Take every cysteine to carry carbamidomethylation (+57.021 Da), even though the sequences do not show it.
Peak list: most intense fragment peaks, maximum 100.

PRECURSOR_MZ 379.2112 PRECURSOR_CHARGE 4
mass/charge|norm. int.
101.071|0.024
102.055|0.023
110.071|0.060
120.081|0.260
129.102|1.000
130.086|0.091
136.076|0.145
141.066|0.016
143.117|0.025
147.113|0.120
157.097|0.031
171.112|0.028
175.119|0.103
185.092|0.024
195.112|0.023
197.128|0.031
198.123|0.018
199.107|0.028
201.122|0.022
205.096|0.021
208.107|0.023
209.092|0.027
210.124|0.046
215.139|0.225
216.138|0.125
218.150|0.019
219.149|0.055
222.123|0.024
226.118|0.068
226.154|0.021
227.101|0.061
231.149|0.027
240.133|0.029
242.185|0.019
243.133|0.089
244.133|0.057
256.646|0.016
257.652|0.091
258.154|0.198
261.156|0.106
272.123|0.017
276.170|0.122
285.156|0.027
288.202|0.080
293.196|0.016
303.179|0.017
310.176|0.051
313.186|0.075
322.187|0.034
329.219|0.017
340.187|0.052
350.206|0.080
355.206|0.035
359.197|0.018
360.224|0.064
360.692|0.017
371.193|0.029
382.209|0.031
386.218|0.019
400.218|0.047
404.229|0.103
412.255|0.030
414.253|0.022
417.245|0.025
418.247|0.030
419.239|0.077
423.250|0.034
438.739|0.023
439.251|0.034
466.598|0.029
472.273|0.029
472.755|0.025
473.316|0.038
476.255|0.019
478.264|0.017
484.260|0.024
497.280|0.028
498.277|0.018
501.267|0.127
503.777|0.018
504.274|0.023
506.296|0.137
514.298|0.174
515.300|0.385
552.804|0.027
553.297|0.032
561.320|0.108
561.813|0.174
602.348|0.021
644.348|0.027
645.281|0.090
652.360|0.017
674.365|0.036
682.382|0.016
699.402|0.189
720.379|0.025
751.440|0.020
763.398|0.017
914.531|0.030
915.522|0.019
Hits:
1. KPSSLGNRPSAPFR: probable
Formula: C66H108N22O19 | Calculated monoisotopic mass: 1512.8161 Da | Precursor mass error: -0.3 ppm | Explained intensity: 15% | Source protein: G-protein coupled receptor family C group 5 member B (Gprc5b, Q923Z0) | Observed mass: 1512.816 Da
Ion assignments: 120.081 Imm-F, 157.097 b3 2+, 175.119 y1, 210.124 y3 2+, 226.154 b2, 313.186 b3, 322.187 y2, 382.209 b4-H2O, 400.218 b4, 419.239 y3, 472.755 y8 2+, 501.267 y9 2+, 503.777 b10-H2O 2+, 553.297 b6-NH3, 674.365 y6

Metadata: Species: Mus musculus. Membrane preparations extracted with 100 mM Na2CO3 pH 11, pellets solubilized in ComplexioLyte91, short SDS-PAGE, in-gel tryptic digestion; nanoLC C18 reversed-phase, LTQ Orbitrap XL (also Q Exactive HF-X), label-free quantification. Cleaved with trypsin.